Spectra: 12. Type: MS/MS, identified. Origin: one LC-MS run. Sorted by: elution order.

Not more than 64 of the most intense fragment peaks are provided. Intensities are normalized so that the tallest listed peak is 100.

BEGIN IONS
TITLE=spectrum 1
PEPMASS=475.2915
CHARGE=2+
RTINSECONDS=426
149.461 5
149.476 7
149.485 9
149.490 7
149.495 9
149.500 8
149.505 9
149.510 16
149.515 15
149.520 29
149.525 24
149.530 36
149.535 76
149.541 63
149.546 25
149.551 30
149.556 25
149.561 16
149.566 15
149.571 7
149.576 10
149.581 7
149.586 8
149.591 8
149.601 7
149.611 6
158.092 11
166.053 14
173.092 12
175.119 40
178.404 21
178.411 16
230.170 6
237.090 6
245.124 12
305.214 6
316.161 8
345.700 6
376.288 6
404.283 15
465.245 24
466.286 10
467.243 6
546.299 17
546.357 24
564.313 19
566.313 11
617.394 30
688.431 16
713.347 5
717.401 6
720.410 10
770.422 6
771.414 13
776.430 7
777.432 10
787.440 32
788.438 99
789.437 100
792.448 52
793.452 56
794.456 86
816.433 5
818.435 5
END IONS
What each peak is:
175.119 y1 +R
546.299 y6
404.283 b1 +[TMTpro]-V
546.357 b3 +AA
617.394 b4 +A
688.431 b5 +A
158.092 y1-NH3
245.124 y2-NH3
316.161 y3-NH3
376.288 a1
466.286 precursor-H2O²⁺
305.214 tag ion
Top candidate: [TMTpro]-VAAAASR
Match confidence: 0.90
Modifications: a TMTpro tag on the N-terminus; Theoretical neutral mass: 948.5677 Da; Matched intensity: 15%; Bonds covered: 5 of 6

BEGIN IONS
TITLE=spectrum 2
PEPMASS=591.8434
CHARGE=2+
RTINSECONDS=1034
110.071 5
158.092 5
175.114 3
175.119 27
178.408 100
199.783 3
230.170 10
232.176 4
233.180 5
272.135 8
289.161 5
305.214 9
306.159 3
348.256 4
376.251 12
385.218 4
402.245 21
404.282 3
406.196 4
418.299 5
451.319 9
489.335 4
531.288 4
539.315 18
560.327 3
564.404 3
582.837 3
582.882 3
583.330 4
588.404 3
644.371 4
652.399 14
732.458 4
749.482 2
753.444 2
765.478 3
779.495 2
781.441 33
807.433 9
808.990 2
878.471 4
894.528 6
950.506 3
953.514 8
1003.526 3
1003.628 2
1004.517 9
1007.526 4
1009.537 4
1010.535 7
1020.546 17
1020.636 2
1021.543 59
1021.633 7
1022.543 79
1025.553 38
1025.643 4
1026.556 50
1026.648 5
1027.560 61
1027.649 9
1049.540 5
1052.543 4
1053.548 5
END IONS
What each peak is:
175.119 y1 +R
289.161 y2 +N
402.245 y3 +I
531.288 y4 +E
644.371 y5 +I
807.433 y6 +Y
376.251 b1 +[TMTpro]-A
539.315 b2 +Y
652.399 b3 +I
781.441 b4 +E
894.528 b5 +I
158.092 y1-NH3
272.135 y2-NH3
385.218 y3-NH3
348.256 a1
753.444 a4
582.837 precursor-H2O²⁺
583.330 precursor-NH3²⁺
406.196 YIE internal
305.214 tag ion
Top candidate: [TMTpro]-AYIEINR
Match confidence: 0.99
Modifications: a TMTpro tag on the N-terminus; Theoretical neutral mass: 1181.6729 Da; Matched intensity: 26%; Bonds covered: 6 of 6

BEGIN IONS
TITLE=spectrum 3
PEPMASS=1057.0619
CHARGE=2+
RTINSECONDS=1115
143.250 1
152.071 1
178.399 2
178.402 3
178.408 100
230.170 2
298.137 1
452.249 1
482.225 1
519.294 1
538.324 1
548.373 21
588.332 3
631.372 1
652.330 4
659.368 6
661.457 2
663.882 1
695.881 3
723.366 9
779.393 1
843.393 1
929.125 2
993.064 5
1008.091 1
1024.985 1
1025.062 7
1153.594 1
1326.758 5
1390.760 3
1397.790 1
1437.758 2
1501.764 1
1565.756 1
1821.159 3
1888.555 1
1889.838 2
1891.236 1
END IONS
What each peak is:
548.373 y2 +PK[TMTpro]
661.457 y3 +L
1390.760 y10
695.881 y10²⁺
452.249 b1 +[TMTpro]-M[Oxidation]
652.330 b3 +AE
723.366 b4 +A
1565.756 b12
1326.758 y10-CH4SO
663.882 y10-CH4SO²⁺
1397.790 y11-CH4SO
588.332 b3-CH4SO
659.368 b4-CH4SO
1025.062 precursor-CH4SO²⁺
482.225 PPSEA internal
Top candidate: [TMTpro]-M[Oxidation]AEAPPSEAM[Oxidation]TLPK[TMTpro]
Match confidence: 0.90
Modifications: a TMTpro tag on the N-terminus, oxidation on M1, oxidation on M10 and a TMTpro tag on K14; Theoretical neutral mass: 2112.1092 Da; Matched intensity: 33%; Bonds covered: 5 of 13

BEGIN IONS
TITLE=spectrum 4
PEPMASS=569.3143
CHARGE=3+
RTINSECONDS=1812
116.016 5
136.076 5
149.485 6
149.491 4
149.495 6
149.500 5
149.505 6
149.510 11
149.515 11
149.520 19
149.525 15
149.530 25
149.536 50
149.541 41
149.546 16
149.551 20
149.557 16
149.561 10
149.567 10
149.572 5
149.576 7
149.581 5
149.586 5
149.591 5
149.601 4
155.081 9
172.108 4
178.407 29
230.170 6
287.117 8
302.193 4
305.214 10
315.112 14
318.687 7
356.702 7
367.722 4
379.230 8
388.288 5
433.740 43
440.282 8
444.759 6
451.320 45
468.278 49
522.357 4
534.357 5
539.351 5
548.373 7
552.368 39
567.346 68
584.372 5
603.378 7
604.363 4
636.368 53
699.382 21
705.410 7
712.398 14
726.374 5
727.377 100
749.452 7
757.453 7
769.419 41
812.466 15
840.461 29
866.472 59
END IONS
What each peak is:
451.320 y1 +K[TMTpro]
552.368 y2 +T
712.398 y3 +C[Carbamidomethyl]
356.702 y3²⁺
769.419 y4 +G
866.472 y5 +P
433.740 y5²⁺
468.278 b1 +[TMTpro]-Y
567.346 b2 +V
727.377 b3 +C[Carbamidomethyl]
840.461 b4 +I
534.357 y2-H2O
440.282 a1
539.351 a2
699.382 a3
812.466 a4
155.081 PG internal
315.112 PGC[Carbamidomethyl] internal
136.076 Imm-Y
305.214 tag ion
Top candidate: [TMTpro]-YVC[Carbamidomethyl]IPGC[Carbamidomethyl]TK[TMTpro]
Match confidence: 0.99
Modifications: a TMTpro tag on the N-terminus, carbamidomethylation on C3, carbamidomethylation on C7 and a TMTpro tag on K9; Theoretical neutral mass: 1704.9188 Da; Matched intensity: 54%; Bonds covered: 8 of 8

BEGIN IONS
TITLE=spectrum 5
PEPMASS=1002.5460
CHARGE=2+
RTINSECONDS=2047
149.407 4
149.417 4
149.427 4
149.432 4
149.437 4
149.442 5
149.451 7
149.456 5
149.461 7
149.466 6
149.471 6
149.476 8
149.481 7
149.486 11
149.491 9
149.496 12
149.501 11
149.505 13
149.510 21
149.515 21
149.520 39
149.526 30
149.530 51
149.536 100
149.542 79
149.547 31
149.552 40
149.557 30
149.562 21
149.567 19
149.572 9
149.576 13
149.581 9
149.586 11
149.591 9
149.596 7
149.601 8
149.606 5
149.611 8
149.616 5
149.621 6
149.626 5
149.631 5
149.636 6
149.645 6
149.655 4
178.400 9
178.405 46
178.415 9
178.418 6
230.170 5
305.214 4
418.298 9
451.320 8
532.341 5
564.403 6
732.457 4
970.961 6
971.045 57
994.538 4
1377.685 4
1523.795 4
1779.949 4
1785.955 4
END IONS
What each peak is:
451.320 y1 +K[TMTpro]
564.403 y2 +L
418.298 b1 +[TMTpro]-L
532.341 b3 +GG
732.457 b5 +IS
305.214 tag ion
Top candidate: [TMTpro]-LGGISSTEEM[Oxidation]DLK[TMTpro]
Match confidence: 0.90
Modifications: a TMTpro tag on the N-terminus, oxidation on M10 and a TMTpro tag on K13; Theoretical neutral mass: 2003.0742 Da; Matched intensity: 4%; Bonds covered: 5 of 12

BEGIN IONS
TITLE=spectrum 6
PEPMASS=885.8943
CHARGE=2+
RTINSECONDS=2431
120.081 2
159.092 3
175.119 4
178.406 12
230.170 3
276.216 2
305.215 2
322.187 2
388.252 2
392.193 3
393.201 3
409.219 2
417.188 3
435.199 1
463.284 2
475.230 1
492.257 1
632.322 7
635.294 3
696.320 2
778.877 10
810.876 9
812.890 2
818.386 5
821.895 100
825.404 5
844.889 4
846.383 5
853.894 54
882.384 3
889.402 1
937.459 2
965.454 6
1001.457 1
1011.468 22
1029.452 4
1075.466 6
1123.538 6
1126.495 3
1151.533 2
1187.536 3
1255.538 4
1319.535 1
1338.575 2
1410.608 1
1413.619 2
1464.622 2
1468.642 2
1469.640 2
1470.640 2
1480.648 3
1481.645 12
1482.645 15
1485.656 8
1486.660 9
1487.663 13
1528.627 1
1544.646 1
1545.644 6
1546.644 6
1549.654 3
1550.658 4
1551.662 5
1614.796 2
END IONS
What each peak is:
175.119 y1 +R
322.187 y2 +F
409.219 y3 +S
889.402 y6 +FWM[Oxidation]
1075.466 y8 +GE
1319.535 y10 +ED
696.320 b3 +[TMTpro]-M[Oxidation]ED
882.384 b5 +GE
1029.452 b6 +F
392.193 y3-NH3
492.257 y4-CH4SO
825.404 y6-CH4SO
1011.468 y8-CH4SO
1126.495 y9-CH4SO
1255.538 y10-CH4SO
632.322 b3-CH4SO
818.386 b5-CH4SO
965.454 b6-CH4SO
1151.533 b7-CH4SO
1001.457 a6
853.894 precursor-CH4SO²⁺
120.081 Imm-F
159.092 Imm-W
305.215 tag ion
Top candidate: [TMTpro]-M[Oxidation]EDGEFWM[Oxidation]SFR
Match confidence: 0.90
Modifications: a TMTpro tag on the N-terminus, oxidation on M1 and oxidation on M8; Theoretical neutral mass: 1769.7714 Da; Matched intensity: 35%; Bonds covered: 7 of 10

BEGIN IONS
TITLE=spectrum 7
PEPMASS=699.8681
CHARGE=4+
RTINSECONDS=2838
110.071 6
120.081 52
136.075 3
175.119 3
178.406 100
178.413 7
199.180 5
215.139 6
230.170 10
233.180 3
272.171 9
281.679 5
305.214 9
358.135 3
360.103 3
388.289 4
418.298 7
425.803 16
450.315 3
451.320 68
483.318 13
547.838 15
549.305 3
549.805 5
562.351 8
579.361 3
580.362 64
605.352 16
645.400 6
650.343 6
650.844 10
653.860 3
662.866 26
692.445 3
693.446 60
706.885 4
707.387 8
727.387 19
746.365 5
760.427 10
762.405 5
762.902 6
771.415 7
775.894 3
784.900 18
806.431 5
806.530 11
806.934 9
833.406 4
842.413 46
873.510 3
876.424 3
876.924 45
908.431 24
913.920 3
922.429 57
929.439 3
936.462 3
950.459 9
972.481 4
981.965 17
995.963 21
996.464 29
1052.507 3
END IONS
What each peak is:
451.320 y1 +K[TMTpro]
580.362 y2 +E
693.446 y3 +L
806.530 y4 +I
418.298 b1 +[TMTpro]-L
425.803 b2²⁺ +K[TMTpro]
483.318 b3²⁺ +D
547.838 b4²⁺ +E
605.352 b5²⁺ +D
662.866 b6²⁺ +D
727.387 b7²⁺ +E
784.900 b8²⁺ +D
842.413 b9²⁺ +D
922.429 b10²⁺ +C[Carbamidomethyl]
995.963 b11²⁺ +F
1052.507 b12²⁺ +I
562.351 y2-H2O
281.679 y2-H2O²⁺
653.860 b6-H2O²⁺
775.894 b8-H2O²⁺
833.406 b9-H2O²⁺
913.920 b10-NH3²⁺
360.103 DED internal
120.081 Imm-F
305.214 tag ion
996.464 b11²⁺ 13C
Top candidate: [TMTpro]-LK[TMTpro]DEDDEDDC[Carbamidomethyl]FILEK[TMTpro]
Match confidence: 0.99
Modifications: a TMTpro tag on the N-terminus, a TMTpro tag on K2, carbamidomethylation on C10 and a TMTpro tag on K15; Theoretical neutral mass: 2795.4357 Da; Matched intensity: 61%; Bonds covered: 14 of 14

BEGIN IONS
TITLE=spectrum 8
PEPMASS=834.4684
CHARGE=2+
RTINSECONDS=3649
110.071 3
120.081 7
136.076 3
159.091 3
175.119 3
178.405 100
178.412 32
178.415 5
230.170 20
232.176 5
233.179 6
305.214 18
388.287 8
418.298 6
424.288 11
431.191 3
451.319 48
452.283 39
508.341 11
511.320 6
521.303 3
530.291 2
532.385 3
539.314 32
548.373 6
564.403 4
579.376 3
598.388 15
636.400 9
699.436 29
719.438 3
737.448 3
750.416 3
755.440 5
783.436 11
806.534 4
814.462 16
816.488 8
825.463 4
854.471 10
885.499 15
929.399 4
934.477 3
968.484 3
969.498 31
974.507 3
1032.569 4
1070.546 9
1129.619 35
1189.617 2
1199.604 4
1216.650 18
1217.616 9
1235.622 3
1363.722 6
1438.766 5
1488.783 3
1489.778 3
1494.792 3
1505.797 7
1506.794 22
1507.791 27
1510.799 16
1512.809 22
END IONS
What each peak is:
451.319 y1 +K[TMTpro]
598.388 y2 +F
699.436 y3 +T
814.462 y4 +D
885.499 y5 +A
1032.569 y6 +F
1129.619 y7 +P
1216.650 y8 +S
452.283 b1 +[TMTpro]-F
539.314 b2 +S
783.436 b4 +PF
854.471 b5 +A
969.498 b6 +D
1070.546 b7 +T
1217.616 b8 +F
521.303 b2-H2O
1199.604 b8-H2O
424.288 a1
511.320 a2
755.440 a4
1189.617 a8
825.463 precursor-H2O²⁺
431.191 PFAD internal
120.081 Imm-F
305.214 tag ion
Top candidate: [TMTpro]-FSPFADTFK[TMTpro]
Match confidence: 0.99
Modifications: a TMTpro tag on the N-terminus and a TMTpro tag on K9; Theoretical neutral mass: 1666.9216 Da; Matched intensity: 50%; Bonds covered: 8 of 8

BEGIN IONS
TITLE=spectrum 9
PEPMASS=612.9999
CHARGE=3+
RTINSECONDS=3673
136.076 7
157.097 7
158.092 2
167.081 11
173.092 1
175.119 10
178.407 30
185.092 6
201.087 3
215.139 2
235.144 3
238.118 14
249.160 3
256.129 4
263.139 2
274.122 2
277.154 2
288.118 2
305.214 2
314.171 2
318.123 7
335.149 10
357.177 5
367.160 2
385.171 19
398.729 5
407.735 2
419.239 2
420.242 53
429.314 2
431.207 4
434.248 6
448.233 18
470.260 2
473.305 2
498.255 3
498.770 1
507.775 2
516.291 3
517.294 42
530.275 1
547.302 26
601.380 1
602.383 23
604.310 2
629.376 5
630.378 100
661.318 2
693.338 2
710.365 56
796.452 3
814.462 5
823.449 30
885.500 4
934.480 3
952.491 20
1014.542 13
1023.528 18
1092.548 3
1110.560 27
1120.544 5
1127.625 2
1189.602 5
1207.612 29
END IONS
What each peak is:
175.119 y1 +R
335.149 y2 +C[Carbamidomethyl]
448.233 y3 +L
547.302 y4 +V
710.365 y5 +Y
823.449 y6 +L
952.491 y7 +E
1023.528 y8 +A
1110.560 y9 +S
1207.612 y10 +P
604.310 y10²⁺
420.242 b1 +[TMTpro]-D
517.294 b2 +P
630.378 b3 +L
814.462 b5 +PS
885.500 b6 +A
1014.542 b7 +E
1127.625 b8 +L
158.092 y1-NH3
318.123 y2-NH3
431.207 y3-NH3
530.275 y4-NH3
693.338 y5-NH3
934.480 y7-H2O
1092.548 y9-H2O
1189.602 y10-H2O
796.452 b5-H2O
602.383 a3
157.097 PS-CO internal
167.081 PS-H2O internal
173.092 AE-CO internal
185.092 PS internal
201.087 AE internal
235.144 YV-CO internal
238.118 PSA-H2O internal
249.160 LY-CO internal
256.129 PSA internal
263.139 YV internal
274.122 LC[Carbamidomethyl] internal
277.154 LY internal
288.118 SAE internal
314.171 AEL internal
385.171 PSAE internal
498.255 PSAEL internal
661.318 PSAELY internal
136.076 Imm-Y
305.214 tag ion
Top candidate: [TMTpro]-DPLPSAELYVLC[Carbamidomethyl]R
Match confidence: 0.99
Modifications: a TMTpro tag on the N-terminus and carbamidomethylation on C12; Theoretical neutral mass: 1835.9776 Da; Matched intensity: 89%; Bonds covered: 12 of 12

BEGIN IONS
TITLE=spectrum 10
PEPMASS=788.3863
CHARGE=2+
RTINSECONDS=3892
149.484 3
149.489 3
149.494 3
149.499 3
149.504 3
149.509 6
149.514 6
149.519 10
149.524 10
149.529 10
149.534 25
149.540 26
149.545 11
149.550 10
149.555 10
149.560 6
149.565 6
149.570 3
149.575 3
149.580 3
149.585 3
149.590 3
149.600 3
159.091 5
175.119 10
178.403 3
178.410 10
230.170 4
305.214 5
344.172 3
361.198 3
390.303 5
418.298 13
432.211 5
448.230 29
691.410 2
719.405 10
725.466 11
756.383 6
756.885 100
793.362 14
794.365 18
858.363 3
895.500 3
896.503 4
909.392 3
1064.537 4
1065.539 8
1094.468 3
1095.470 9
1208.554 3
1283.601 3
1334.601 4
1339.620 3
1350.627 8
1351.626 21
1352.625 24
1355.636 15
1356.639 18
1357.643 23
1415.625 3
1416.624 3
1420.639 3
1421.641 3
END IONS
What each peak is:
175.119 y1 +R
361.198 y2 +W
448.230 y3 +S
418.298 b1 +[TMTpro]-L
719.405 b3 +WD
344.172 y2-NH3
793.362 y6-CH4SO
1094.468 y8-CH4SO
1064.537 b6-CH4SO
390.303 a1
691.410 a3
756.383 precursor-CH4SO²⁺
159.091 Imm-W
305.214 tag ion
Top candidate: [TMTpro]-LWDM[Oxidation]FDSWR
Match confidence: 0.90
Modifications: a TMTpro tag on the N-terminus and oxidation on M4; Theoretical neutral mass: 1574.7512 Da; Matched intensity: 19%; Bonds covered: 5 of 8

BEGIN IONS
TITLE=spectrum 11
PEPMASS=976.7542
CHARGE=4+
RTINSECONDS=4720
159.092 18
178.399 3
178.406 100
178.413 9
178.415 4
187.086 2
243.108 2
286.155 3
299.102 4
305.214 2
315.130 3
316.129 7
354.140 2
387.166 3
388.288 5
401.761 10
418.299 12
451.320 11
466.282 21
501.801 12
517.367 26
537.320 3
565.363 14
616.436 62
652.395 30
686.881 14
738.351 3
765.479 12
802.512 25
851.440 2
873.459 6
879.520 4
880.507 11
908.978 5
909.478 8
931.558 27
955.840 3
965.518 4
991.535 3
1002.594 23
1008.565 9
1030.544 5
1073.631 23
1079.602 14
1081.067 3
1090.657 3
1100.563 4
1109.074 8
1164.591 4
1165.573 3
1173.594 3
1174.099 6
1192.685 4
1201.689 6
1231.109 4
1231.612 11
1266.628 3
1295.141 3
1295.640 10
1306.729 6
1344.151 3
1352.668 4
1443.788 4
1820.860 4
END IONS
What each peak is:
451.320 y1 +K[TMTpro]
565.363 y2 +N
652.395 y3 +S
765.479 y4 +L
880.507 y5 +D
1008.565 y6 +Q
1079.602 y7 +A
1192.685 y8 +I
1306.729 y9 +N
873.459 y13²⁺
908.978 y14²⁺ +A
965.518 y15²⁺ +L
1109.074 y18²⁺ +GTE
1173.594 y19²⁺ +E
1231.109 y20²⁺ +D
1266.628 y21²⁺ +A
1295.141 y22²⁺ +G
418.299 b1 +[TMTpro]-L
517.367 b2 +V
616.436 b3 +V
802.512 b4 +W
931.558 b5 +E
1002.594 b6 +A
1073.631 b7 +A
1201.689 b8 +Q
1443.788 b11 +NGA
991.535 y6-NH3
1100.563 y18-NH3²⁺
1164.591 y19-H2O²⁺
243.108 QN internal
286.155 VW internal
315.130 AQD internal
316.129 WE internal
387.166 WEA internal
159.092 Imm-W
305.214 tag ion
909.478 y14²⁺ 13C
1174.099 y19²⁺ 13C
1231.612 y20²⁺ 13C
1295.640 y22²⁺ 13C
Top candidate: [TMTpro]-LVVWEAAQNGADEGTELASNTHNIAQDLSNK[TMTpro]
Match confidence: 0.99
Modifications: a TMTpro tag on the N-terminus and a TMTpro tag on K31; Theoretical neutral mass: 3902.9896 Da; Matched intensity: 66%; Bonds covered: 25 of 30

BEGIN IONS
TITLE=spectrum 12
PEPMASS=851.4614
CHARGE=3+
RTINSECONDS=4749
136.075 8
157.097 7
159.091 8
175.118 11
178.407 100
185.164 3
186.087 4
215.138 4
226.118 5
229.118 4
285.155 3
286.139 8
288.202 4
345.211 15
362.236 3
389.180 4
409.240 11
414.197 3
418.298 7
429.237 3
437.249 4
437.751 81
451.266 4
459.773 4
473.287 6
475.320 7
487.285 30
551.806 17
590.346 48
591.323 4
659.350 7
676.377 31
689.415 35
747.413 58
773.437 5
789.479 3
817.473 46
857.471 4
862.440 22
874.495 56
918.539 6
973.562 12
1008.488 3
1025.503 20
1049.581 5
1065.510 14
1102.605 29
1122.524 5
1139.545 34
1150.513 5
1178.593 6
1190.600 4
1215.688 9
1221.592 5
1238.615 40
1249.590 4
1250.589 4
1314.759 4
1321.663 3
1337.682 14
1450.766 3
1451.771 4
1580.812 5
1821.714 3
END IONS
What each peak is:
175.118 y1 +R
288.202 y2 +L
451.266 y3 +Y
676.377 y5 +PQ
747.413 y6 +A
862.440 y7 +D
1025.503 y8 +Y
1139.545 y9 +N
1238.615 y10 +V
1337.682 y11 +V
1450.766 y12 +L
362.236 b1 +[TMTpro]-G
475.320 b2 +I
590.346 b3 +D
689.415 b4 +V
817.473 b5 +Q
874.495 b6 +G
973.562 b7 +V
1102.605 b8 +E
1215.688 b9 +L
1314.759 b10 +V
659.350 y5-NH3
1122.524 y9-NH3
1221.592 y10-NH3
857.471 b6-NH3
789.479 a5
157.097 GV internal
186.087 QG internal
226.118 PQ internal
229.118 ID internal
285.155 VQG internal
286.139 GVE internal
389.180 PQY internal
414.197 QGVE internal
136.075 Imm-Y
1451.771 y12 13C
Top candidate: [TMTpro]-GIDVQGVELVVNYDAPQYLR
Match confidence: 0.99
Modifications: a TMTpro tag on the N-terminus; Theoretical neutral mass: 2551.3607 Da; Matched intensity: 61%; Bonds covered: 18 of 19

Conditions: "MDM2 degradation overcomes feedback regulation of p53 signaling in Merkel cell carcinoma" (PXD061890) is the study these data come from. Sample organism: Homo sapiens. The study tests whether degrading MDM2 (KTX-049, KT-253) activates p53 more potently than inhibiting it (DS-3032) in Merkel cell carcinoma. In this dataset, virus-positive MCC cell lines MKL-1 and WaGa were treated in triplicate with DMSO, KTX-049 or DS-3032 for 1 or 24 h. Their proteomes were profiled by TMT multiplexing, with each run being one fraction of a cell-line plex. The digestion used trypsin. Run on Orbitrap Fusion Lumos, fragmented with HCD.